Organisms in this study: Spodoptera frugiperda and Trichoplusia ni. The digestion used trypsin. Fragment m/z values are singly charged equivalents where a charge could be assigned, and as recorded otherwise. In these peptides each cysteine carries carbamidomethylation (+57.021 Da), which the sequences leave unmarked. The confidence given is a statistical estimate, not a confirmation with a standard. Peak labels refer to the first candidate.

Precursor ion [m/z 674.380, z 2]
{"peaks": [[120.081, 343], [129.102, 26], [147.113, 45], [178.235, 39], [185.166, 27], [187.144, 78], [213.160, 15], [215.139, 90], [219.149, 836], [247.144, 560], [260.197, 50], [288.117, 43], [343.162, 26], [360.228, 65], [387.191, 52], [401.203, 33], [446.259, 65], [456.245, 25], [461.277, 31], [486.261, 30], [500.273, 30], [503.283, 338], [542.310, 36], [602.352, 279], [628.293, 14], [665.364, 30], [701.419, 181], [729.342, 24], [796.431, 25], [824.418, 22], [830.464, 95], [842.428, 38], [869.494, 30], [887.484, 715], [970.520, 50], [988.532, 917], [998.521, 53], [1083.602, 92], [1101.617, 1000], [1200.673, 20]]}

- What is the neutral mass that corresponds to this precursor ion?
  The m/z less the proton mass (1.00728), all multiplied by 2, is 1346.745 Da.

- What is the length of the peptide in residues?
  13 residues.

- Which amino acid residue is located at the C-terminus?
  The residue is lysine (K).

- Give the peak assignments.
  y1 +K = 147.113, y2 +L = 260.197, y4 +GE = 446.259, y5 +G = 503.283, y6 +V = 602.352, y7 +V = 701.419, y8 +E = 830.464, y9 +G = 887.484, y10 +T = 988.532, y11 +L = 1101.617, b2 +FV = 247.144, b3 +L = 360.228, b4 +T = 461.277, y1-H2O = 129.102, y5-NH3 = 486.261, y10-H2O = 970.520, y11-H2O = 1083.602, y11-H2O^2+ = 542.310, a2 = 219.149, internal VL-CO = 185.166, internal LT-CO = 187.144, internal VL = 213.160, internal LT = 215.139, internal TGE = 288.117, internal VGGE = 343.162, internal TGEV = 387.191, internal LTGE = 401.203, imm. F = 120.081

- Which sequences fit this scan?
  FVLTGEVVGGELK (confidence 0.99)

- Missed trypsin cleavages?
  No missed cleavages.